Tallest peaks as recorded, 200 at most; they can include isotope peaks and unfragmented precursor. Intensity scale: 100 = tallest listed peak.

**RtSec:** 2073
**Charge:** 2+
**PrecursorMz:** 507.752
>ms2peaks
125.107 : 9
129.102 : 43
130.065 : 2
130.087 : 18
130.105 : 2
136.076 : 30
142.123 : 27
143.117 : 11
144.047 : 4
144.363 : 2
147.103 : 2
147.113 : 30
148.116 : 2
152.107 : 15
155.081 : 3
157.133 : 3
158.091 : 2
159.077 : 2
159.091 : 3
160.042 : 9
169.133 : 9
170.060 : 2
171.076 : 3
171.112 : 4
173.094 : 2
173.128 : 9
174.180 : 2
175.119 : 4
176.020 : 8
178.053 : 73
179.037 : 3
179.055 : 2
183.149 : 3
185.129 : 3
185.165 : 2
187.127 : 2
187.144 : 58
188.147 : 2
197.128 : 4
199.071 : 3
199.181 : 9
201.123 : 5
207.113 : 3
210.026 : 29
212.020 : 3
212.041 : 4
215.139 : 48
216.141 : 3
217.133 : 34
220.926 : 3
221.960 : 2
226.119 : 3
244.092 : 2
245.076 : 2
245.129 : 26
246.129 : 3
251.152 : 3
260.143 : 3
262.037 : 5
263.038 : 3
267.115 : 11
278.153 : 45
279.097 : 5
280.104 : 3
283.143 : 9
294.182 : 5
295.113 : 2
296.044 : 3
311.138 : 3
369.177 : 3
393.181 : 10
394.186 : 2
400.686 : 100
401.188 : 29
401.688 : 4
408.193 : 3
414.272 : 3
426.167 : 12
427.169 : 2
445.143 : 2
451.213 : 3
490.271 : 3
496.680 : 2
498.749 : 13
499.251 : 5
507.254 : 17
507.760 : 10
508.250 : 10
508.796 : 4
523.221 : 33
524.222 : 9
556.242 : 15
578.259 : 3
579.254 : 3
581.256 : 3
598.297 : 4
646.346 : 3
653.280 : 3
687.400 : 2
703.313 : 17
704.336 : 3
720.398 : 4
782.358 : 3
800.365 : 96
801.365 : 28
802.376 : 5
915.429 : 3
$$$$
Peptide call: LTPFYDMK (prob. 99%)
Molecular formula: C48H71N9O13S; Intensity explained: 65%; Backbone bonds with an ion: 7 of 7; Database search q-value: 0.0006; Taxon: Dictyostelium discoideum; Measured neutral mass: 1013.489 Da; Residues the ladder does not order: none
What each peak is: 147.113 y1 +K | 278.153 y2 +M | 393.181 y3 +D | 556.242 y4 +Y | 703.313 y5 +F | 800.365 y6 +P | 400.686 y6 2+ | 451.213 y7 2+ +T | 215.139 b2 +LT | 129.102 y1-H2O | 130.087 y1-NH3 | 260.143 y2-H2O | 782.358 y6-H2O | 197.128 b2-H2O | 294.182 b3-H2O | 187.144 a2 | 498.749 precursor-H2O 2+ | 217.133 int(PF-CO) | 245.129 int(PF) | 279.097 int(YD) | 283.143 int(FY-CO) | 311.138 int(FY) | 408.193 int(PFY) | 426.167 int(FYD) | 523.221 int(PFYD) | 136.076 imm(Y) | 130.105 y1-H2O M+1 | 148.116 y1 M+1 | 188.147 a2 M+1 | 216.141 b2 M+1 | 246.129 int(PF) M+1 | 394.186 y3 M+1 | 401.188 y6 2+ M+1 | 401.688 y6 2+ M+2 | 427.169 int(FYD) M+1 | 499.251 precursor-H2O 2+ M+1 | 524.222 int(PFYD) M+1 | 801.365 y6 M+1

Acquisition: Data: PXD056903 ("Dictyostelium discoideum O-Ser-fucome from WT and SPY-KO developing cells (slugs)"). This one is from Dictyostelium discoideum. The sample: strain: AX3; genotype: wild type; treatment: immunoprecipitation with anti-O-Ser-fucose antibody; extract: anti-FOS immunoprecipitate. Protein digestion was performed with trypsin. Mass spectrometer Q Exactive Plus, fragmentation HCD.